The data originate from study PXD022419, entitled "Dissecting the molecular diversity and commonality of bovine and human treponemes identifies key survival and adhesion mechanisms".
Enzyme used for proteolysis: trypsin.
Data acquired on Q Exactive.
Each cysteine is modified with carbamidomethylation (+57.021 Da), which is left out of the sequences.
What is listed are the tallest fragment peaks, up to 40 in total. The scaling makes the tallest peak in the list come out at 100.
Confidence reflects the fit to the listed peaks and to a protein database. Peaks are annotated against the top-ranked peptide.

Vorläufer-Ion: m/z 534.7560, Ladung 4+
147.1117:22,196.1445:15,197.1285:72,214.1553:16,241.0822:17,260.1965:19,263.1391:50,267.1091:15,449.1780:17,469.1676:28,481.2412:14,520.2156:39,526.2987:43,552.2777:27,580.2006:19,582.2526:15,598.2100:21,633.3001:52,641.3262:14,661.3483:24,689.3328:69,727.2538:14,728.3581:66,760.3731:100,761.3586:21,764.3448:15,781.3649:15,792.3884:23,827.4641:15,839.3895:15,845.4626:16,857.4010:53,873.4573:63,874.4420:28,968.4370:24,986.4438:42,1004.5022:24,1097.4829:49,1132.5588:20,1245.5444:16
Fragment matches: y1 at 147.1117, y2 at 260.1965, y4 at 526.2987, y5 at 641.3262, y6 at 728.3581, y7 at 857.4010, y8 at 986.4438, y10 at 1245.5444, y7-H2O at 839.3895, y8-H2O at 968.4370, y9-NH3 at 1097.4829, b4-H2O at 481.2412, b5-H2O at 552.2777, b6-H2O at 689.3328, b7-H2O at 760.3731, b7-NH3 at 761.3586, b8-H2O at 873.4573, b8-NH3 at 874.4420, b9-H2O at 1004.5022, b10-H2O at 1132.5588, a2 at 214.1553, int. HE at 267.1091, int. ESDH at 469.1676
Interpretation: QLQEAHALMQEESDHELK (90%)
Formula: C89H142N26O33S; Theoretical neutral mass: 2134.9953 Da; Error: -0.2 ppm; Share of listed intensity explained: 64%; Bonds covered: 8 of 17; Precursor neutral mass: 2134.995 Da; Order not shown by the fragments: Q1-L8, M9-Q10, H15-E16